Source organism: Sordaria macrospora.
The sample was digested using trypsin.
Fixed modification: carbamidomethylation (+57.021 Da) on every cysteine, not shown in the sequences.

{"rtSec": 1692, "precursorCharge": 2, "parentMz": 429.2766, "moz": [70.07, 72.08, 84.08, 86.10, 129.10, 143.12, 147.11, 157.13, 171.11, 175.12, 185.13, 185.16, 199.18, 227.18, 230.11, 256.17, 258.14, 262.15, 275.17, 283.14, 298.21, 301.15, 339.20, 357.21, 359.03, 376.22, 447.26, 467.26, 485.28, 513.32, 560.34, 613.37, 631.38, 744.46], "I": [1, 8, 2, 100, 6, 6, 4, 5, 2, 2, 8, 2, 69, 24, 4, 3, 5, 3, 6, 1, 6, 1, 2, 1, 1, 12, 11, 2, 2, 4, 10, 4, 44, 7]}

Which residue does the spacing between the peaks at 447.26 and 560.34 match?
It works out to 113.08, which fits leucine or isoleucine (L/I) (residue mass 113.08).

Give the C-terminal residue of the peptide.
K (lysine).

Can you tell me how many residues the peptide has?
It contains 8 residues.

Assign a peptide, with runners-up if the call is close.
LLALATQK
Confidence: 0.99
Other contenders: none found

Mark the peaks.
84.08 is K-NH3 immonium, 86.10 is L/I immonium, 129.10 is y1-H2O, 147.11 is y1, 157.13 is internal-LA-CO, 185.13 is internal-LA, 199.18 is a2, 227.18 is b2, 230.11 is internal-TQ, 256.17 is internal-ALA, 258.14 is y2-NH3, 275.17 is y2, 283.14 is internal-ATQ-H2O, 298.21 is b3, 301.15 is internal-ATQ, 357.21 is internal-ALAT, 376.22 is y3, 447.26 is y4, 560.34 is y5, 613.37 is y6-H2O, 631.38 is y6, 744.46 is y7

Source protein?
Transcription initiation factor TFIID subunit 10 (SMACR_00049, A0A8S8ZF43), residues 131 to 138.

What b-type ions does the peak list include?
b2 and b3.

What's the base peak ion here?
m/z 86.10 is assigned as L/I immonium, that is, the immonium ion of leucine or isoleucine.